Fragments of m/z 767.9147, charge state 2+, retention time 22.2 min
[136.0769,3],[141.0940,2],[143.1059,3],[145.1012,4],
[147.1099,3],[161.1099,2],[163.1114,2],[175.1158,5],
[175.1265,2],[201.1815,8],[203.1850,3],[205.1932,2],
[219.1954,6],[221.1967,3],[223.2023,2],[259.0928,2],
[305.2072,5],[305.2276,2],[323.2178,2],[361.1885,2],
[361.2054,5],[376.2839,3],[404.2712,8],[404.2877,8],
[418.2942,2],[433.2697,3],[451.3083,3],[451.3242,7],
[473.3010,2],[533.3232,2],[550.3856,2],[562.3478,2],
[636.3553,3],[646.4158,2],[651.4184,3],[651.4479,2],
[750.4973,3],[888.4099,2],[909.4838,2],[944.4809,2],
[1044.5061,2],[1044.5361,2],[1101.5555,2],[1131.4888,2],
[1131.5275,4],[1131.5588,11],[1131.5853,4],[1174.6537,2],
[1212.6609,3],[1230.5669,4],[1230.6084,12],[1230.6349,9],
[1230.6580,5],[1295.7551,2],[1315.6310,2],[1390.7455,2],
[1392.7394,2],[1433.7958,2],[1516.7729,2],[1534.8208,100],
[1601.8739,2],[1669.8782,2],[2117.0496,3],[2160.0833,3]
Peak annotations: 404.2877: b1; 175.1158: y1; 1131.5275: y10; 376.2839: a1; 136.0769: imm(Y); 636.3553: y5; 1044.5061: y9; 473.3010: b2-H2O
Top hit: [iTRAQ8plex]-VSTGSYSNLFR (fairly confident)
Mods: an iTRAQ 8-plex tag on the N-terminus; Molecular formula: C61[13C]7H107N18[15N]O21; Monoisotopic mass: 1533.8094 Da; Precursor error: +3.5 ppm; Backbone bonds with an ion: 4 of 10; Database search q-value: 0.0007; Observed mass: 1533.815 Da

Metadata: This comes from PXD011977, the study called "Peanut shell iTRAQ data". Species sampled: Arachis hypogaea. Conditions of this sample: run type: fraction series; material: shell; extract: high-pH reversed-phase peptide fraction; itraq channels: mixed treatment conditions. Enzyme used for proteolysis: trypsin. MS used: TripleTOF 5600.